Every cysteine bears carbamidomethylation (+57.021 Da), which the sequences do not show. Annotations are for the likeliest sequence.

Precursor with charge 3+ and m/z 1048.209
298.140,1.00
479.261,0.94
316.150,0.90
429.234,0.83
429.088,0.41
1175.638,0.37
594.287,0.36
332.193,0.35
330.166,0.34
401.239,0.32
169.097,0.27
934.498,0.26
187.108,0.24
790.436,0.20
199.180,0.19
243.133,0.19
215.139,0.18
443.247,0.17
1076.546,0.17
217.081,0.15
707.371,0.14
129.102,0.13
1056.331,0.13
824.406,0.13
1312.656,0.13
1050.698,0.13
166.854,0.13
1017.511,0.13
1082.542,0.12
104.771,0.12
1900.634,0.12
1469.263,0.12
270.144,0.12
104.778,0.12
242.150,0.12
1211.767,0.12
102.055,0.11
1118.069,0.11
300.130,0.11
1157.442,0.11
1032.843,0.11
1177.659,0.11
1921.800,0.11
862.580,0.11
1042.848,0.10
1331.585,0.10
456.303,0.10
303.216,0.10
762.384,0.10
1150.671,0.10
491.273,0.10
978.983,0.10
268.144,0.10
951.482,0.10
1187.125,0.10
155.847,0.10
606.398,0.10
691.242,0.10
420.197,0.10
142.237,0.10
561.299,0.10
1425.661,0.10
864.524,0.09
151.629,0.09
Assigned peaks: 332.193 [y3], 479.261 [y4], 594.287 [y5], 707.371 [y6], 934.498 [y8], 1175.638 [y10], 187.108 [b2], 316.150 [b3], 429.234 [b4], 129.102 [y1-H2O], 169.097 [b2-H2O], 298.140 [b3-H2O], 824.406 [b8-NH3], 401.239 [a4], 215.139 [internal-EI-CO], 217.081 [internal-SE], 242.150 [internal-LQ], 243.133 [internal-EI], 300.130 [internal-NNA], 330.166 [internal-SEI], 443.247 [internal-SEII], 102.055 [imm E]
Peptide call: VSEIINNAIVHYRDDLDLQNLIDFGQK
Confidence: 90%
Alternatives: nothing close
Molecular formula: C139H220N38O45
Bond coverage: 9 of 26
Taxon: Homo sapiens

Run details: Origin (species): Homo sapiens. Sample conditions: clinical group: histologically normal; time: adult; material: platelets; extract: SDS-PAGE gel protein fractionation; method: gel fractionation, LTQ Orbitrap Velos; fraction: 16. The peptides come from proteins digested with trypsin. Fragmentation technique: HCD.